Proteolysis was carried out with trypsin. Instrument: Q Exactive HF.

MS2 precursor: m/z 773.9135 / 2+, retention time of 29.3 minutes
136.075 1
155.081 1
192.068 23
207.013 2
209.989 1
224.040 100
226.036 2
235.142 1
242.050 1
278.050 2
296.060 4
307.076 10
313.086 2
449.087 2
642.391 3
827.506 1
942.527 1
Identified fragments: 642.391: y6; 942.527: y9; 235.142: a2; 136.075: immonium Y; 827.506: y8
Candidate peptides:
#1 YVDNLDGKPVLTGR (60%)